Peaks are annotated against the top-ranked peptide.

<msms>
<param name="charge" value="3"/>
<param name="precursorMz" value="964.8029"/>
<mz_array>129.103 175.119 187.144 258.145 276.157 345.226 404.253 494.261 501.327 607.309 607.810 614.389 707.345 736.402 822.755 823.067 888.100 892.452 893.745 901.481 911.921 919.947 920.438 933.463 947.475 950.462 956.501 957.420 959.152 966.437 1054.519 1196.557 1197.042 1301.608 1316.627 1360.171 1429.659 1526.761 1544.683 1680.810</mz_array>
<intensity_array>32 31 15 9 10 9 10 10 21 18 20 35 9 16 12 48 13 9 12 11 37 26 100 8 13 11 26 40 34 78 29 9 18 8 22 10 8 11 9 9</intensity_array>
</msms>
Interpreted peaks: [(175.119, "y1 +R"), (501.327, "y4 +GLR"), (494.261, "y8^2+"), (607.309, "y10^2+ +PE"), (707.345, "y12^2+ +AE"), (919.947, "y17^2+"), (1054.519, "b10"), (187.144, "a2"), (607.810, "y10^2+ isotope")]
What it could be:
1) TLPN[+0.9840]GRDALDGPAAEAEPEHSFDGLRR 0.50
2) none of these 0.50

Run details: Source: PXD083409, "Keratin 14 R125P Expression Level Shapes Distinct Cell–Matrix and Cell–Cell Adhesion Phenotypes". The sample was sourced from Homo sapiens. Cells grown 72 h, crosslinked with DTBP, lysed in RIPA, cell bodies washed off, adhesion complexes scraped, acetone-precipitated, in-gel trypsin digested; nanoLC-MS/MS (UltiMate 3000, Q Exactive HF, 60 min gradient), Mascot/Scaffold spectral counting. Sample conditions: material: integrin adhesion complexes from keratinocytes; time: 72 h culture; extract: DTBP-crosslinked integrin adhesion complex isolation, in-gel trypsin digestion. Cleavage enzyme: trypsin. Run on Q Exactive HF.